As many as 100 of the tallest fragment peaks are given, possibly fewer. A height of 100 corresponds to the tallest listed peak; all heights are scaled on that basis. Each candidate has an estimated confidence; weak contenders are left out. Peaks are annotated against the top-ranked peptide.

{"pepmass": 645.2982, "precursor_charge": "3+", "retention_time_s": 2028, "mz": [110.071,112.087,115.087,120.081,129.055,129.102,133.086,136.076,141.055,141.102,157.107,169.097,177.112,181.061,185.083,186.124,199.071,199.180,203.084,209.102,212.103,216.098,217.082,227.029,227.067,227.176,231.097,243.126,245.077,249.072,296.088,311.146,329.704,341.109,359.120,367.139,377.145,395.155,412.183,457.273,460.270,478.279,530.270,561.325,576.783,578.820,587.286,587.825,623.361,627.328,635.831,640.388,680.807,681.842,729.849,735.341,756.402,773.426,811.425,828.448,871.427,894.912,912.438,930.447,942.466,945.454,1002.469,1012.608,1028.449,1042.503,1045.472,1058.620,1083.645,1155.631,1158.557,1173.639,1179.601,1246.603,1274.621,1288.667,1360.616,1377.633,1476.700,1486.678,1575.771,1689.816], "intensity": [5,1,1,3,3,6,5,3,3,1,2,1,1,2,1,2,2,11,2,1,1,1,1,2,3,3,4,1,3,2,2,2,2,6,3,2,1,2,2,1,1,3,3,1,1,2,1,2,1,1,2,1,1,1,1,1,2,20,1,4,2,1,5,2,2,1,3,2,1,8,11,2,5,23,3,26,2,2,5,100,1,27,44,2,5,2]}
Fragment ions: 231.097 y(2) +PD, 735.341 y(6), 530.270 y(9)++ +PAR, 1274.621 y(11) +SQ, 1377.633 y(12) +C, 1476.700 y(13) +V, 1575.771 y(14) +V, 1689.816 y(15) +N, 245.077 b(2) +ED, 359.120 b(3) +N, 945.454 y(8)-NH3, 1042.503 y(9)-NH3, 1360.616 y(12)-NH3, 680.807 y(12)-NH3++, 729.849 y(13)-H2O++, 227.067 b(2)-H2O, 341.109 b(3)-H2O, 217.082 a(2), 112.087 R-NH3 immonium, 120.081 F immonium
Peptide: EDNVVCSQPARNFSRPD, 99%
PTMs: none | Calculated mass: 1932.8748 Da | Mass error: -1.1 ppm | Bonds covered: 8 of 16 | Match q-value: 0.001 | Species: Homo sapiens | Stretches of unproven order: E1-D2, S7-Q8, P9-R11, N12-R15, P16-D17

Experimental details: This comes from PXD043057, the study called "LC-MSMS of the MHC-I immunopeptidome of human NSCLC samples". The sample analysed here came from Homo sapiens. Conditions of this sample: material: lung tumor tissue; clinical group: non-small cell lung carcinoma; extract: MHC class I immunoprecipitation (W6/32), eluted peptides. The samples were not digested with a protease. Data were collected on orbitrap.